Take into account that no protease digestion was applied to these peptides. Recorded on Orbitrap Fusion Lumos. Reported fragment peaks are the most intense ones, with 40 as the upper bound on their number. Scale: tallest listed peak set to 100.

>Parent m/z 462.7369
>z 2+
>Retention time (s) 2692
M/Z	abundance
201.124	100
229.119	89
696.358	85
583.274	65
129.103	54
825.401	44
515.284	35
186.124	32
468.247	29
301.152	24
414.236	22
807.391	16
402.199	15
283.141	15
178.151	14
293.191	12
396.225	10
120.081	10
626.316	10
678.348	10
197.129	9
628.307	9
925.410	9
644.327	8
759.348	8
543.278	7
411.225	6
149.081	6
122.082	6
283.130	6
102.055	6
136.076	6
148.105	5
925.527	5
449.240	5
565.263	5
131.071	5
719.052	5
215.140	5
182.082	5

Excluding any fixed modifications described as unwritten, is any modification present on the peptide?
Modifications to report: none.

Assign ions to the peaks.
y_1+ at 182.082, y_2+ at 283.130, y_3+ at 411.225, y_4+ at 468.247, y_5+ at 583.274, y_6+ at 696.358, y_7+ at 825.401, b_2+ at 229.119, y_5-H2O+ at 565.263, y_6-H2O+ at 678.348, y_7-H2O+ at 807.391, a_2+ at 201.124, int(GK) at 186.124, int(DGK) at 301.152, int(DGKT) at 402.199, int(IDGK) at 414.236, E immonium at 102.055, Y immonium at 136.076

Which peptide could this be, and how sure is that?
* VEIDGKTY, 0.99

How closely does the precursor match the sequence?
The calculated m/z comes out at 462.7373, for an error of -0.8 ppm.

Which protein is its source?
Methionine aminopeptidase 2 (METAP2, P50579), residues 313 to 320.

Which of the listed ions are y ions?
y1, y2, y3, y4, y5, y6 and y7.

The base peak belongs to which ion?
Peak at m/z 201.124, assigned a_2+: the first 2 residues (VE), charge 1+, minus CO.